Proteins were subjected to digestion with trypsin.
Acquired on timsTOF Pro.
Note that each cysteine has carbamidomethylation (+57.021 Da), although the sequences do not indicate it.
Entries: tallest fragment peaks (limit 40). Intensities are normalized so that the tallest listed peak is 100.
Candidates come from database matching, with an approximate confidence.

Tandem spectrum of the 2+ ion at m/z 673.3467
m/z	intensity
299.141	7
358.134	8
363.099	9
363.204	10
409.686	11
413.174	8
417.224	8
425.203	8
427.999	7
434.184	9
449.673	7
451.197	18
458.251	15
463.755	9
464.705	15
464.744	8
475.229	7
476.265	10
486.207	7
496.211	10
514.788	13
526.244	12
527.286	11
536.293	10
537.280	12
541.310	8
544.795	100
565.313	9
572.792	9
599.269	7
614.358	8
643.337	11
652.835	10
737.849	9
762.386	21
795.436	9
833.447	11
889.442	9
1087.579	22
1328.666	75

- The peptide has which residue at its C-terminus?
  R, arginine.

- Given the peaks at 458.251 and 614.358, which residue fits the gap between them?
  Measured gap 156.107 versus residue mass 156.101: a match to arginine (R).

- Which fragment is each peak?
  458.251 = y(3) +PWR | 614.358 = y(4) +R | 476.265 = y(7)²⁺ +THV | 544.795 = y(8)²⁺ +H | 496.211 = b(5) | 833.447 = y(6)-NH3 | 417.224 = y(6)-NH3²⁺ | 536.293 = y(8)-NH3²⁺

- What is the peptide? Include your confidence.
  AADHTHVRPWR
Est. probability: 99%